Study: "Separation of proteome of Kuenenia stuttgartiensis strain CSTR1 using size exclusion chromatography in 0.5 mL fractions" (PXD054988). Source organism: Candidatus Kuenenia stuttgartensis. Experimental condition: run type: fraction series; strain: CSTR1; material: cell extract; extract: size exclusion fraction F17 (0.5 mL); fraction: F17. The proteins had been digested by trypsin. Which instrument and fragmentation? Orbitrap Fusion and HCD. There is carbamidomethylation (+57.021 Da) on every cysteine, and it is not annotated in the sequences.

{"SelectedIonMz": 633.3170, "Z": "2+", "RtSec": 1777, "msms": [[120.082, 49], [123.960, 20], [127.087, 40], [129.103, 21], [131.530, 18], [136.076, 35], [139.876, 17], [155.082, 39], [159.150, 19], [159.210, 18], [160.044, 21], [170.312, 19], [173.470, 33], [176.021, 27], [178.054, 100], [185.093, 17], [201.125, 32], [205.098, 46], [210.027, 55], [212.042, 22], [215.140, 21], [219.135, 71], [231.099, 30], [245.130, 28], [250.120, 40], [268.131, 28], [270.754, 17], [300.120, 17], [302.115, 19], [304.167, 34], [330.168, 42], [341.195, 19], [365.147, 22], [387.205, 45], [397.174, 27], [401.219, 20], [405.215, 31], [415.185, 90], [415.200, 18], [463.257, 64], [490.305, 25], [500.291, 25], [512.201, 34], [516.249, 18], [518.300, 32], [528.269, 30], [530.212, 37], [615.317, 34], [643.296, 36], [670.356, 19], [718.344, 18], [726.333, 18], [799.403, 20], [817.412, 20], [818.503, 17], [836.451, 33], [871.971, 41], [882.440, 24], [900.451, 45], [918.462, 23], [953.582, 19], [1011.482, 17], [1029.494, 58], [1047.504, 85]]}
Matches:
1. FGVTLDPSTEIS	firm
Modified residues: none; Chemical formula: C56H88N12O21; Theoretical neutral mass: 1264.6187 Da; Precursor error: +0.6 ppm; Explained intensity: 42%; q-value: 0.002; Protein: LL-diaminopimelate aminotransferase (dapC, Q1Q3U7); Residues: 87-98; Organism: Kuenenia stuttgartiensis; Observed mass: 1264.619 Da
Marked peaks:
m/z 120.082: Imm-F
m/z 201.125: y2-H2O
m/z 205.098: b2
m/z 219.135: y2
m/z 300.120: internal DPS
m/z 304.167: b3
m/z 330.168: y3-H2O
m/z 387.205: b4-H2O
m/z 405.215: b4
m/z 415.185: internal PSTE
m/z 490.305: a5
m/z 500.291: b5-H2O
m/z 518.300: b5
m/z 528.269: internal PSTEI
m/z 615.317: b6-H2O
m/z 799.403: b8-H2O
m/z 817.412: b8
m/z 900.451: b9-H2O
m/z 918.462: b9
m/z 1029.494: b10-H2O
m/z 1047.504: b10